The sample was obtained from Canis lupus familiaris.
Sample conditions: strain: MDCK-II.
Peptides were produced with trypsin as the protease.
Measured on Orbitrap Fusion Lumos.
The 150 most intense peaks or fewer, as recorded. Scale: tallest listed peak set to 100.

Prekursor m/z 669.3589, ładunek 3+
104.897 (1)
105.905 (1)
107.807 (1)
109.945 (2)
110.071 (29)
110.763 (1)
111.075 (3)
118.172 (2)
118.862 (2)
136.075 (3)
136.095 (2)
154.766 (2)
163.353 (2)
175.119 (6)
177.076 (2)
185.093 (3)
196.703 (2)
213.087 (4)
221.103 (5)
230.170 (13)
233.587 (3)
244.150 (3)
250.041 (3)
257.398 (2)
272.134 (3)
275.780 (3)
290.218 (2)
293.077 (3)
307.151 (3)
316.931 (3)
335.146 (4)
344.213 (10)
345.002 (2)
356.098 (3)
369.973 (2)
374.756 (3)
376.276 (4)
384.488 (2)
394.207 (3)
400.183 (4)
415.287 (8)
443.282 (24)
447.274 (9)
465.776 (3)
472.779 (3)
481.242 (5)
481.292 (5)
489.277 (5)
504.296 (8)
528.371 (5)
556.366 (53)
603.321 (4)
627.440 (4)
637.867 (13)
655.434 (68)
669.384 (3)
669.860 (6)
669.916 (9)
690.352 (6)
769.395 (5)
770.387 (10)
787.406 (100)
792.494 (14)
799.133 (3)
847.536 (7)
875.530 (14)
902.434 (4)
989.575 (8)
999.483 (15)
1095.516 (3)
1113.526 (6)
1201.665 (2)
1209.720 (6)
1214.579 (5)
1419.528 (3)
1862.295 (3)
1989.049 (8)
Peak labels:
- H immonium, 110.071
- H immonium isotope, 111.075
- y1, 175.119
- int PS, 185.093
- int PD, 213.087
- tag ion, 230.170
- y2-NH3, 272.134
- b1, 344.213
- y7^2+, 394.207
- int PSNT, 400.183
- a2, 415.287
- b2, 443.282
- b6^2+, 447.274
- y4, 489.277
- b7^2+, 504.296
- a3, 528.371
- b3, 556.366
- y5, 603.321
- a4, 627.440
- b4, 655.434
- y6, 690.352
- y7-H2O, 769.395
- y7-NH3, 770.387
- y7, 787.406
- b5, 792.494
- b6-H2O, 875.530
- y8, 902.434
- b7-H2O, 989.575
- y9, 999.483
- y10-H2O, 1095.516
- y10, 1113.526
- y11, 1214.579
Rank 1: [+229.1629]-NVIVHTNPDPSNTVNR (confidence 0.99)
PTMs: a TMT 6/10/11-plex tag on the N-terminus | Matched intensity: 75% | Bond coverage: 13 of 15 | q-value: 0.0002 | Neutral mass: 2005.055 Da | Residues the ladder does not order: T13-N15